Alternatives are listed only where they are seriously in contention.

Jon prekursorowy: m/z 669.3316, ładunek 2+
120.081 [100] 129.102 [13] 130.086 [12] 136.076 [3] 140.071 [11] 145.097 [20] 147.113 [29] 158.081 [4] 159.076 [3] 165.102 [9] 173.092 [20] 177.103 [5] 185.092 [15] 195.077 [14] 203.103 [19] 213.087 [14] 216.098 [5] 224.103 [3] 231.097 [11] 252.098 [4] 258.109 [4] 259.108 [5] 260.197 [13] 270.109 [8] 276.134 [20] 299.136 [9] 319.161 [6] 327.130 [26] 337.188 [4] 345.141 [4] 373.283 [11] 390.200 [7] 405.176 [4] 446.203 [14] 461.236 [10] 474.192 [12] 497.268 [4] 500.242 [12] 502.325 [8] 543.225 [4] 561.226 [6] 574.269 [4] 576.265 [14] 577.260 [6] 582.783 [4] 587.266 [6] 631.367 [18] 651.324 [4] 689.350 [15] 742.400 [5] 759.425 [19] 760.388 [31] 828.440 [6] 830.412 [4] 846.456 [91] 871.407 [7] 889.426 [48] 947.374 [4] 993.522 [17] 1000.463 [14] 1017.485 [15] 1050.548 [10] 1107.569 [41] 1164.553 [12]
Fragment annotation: 147.113 is y1+ +K; 260.197 is y2+ +L; 373.283 is y3+ +L; 502.325 is y4+ +E; 631.367 is y5+ +E; 759.425 is y6+ +Q; 846.456 is y7+ +S; 993.522 is y8+ +F; 497.268 is y8++; 1050.548 is y9+ +G; 1107.569 is y10+ +G; 231.097 is b2+ +ET; 345.141 is b4+ +GG; 129.102 is y1-H2O+; 130.086 is y1-NH3+; 742.400 is y6-NH3+; 828.440 is y7-H2O+; 213.087 is b2-H2O+; 270.109 is b3-H2O+; 327.130 is b4-H2O+; 561.226 is b6-H2O+; 947.374 is b9-H2O+; 203.103 is a2+; 159.076 is internal TG; 216.098 is internal SQ; 258.109 is internal QE; 120.081 is imm. F
Peptide: ETGGFSQEELLK
Confidence in the match: 99%
Molecular formula: C58H92N14O22
Calculated mass: 1336.6511 Da
Precursor error: -1.8 ppm
Protein: Ribosomal RNA processing protein 1 homolog B (RRP1B, Q14684)
Residues: 42-53
Taxon: Homo sapiens
Order not fixed by the main ion series: E1-T2

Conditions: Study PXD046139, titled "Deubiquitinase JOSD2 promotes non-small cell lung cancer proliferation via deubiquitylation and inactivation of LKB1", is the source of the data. The sample material stems from Homo sapiens. The sample: material: cell lysate affinity pull-down. Digested with trypsin. The fragmentation method was HCD, and the measurements were made on Q Exactive Plus.